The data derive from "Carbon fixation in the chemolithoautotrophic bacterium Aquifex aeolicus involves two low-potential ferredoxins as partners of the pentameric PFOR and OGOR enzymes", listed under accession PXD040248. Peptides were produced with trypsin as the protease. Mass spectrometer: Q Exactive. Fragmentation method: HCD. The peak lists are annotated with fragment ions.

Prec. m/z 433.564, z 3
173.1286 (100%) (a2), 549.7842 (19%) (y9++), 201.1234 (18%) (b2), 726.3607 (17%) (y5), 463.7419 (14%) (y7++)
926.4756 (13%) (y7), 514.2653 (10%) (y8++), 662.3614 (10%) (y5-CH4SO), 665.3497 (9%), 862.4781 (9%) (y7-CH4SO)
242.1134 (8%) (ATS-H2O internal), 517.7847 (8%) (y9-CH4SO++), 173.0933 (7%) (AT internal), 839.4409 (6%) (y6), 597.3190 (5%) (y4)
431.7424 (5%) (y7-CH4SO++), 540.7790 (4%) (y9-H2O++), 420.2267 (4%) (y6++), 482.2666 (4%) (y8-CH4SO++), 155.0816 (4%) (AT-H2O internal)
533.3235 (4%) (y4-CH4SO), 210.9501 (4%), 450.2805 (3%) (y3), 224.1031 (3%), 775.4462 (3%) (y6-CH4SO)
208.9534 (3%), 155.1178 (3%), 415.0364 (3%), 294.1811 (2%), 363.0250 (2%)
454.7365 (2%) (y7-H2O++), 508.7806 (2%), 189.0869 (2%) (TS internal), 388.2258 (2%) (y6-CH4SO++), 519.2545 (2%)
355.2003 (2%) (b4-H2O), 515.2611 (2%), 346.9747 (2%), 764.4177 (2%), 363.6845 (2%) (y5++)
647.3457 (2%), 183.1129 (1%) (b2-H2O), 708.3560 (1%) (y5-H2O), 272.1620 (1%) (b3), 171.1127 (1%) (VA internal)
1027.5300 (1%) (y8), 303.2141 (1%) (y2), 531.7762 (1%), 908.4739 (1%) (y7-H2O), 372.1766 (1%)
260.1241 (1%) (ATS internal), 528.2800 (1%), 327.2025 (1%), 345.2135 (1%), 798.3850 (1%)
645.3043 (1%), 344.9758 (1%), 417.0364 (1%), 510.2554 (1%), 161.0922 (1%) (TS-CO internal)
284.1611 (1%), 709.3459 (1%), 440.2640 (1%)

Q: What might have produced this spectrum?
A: TVATSIEM(+15.99)FRK (prob. 0.99)

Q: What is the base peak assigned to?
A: Ion a2 is the peak at m/z 173.1286: the first 2 residues (TV), charge 1+, minus CO.

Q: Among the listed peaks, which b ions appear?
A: b2 and b3.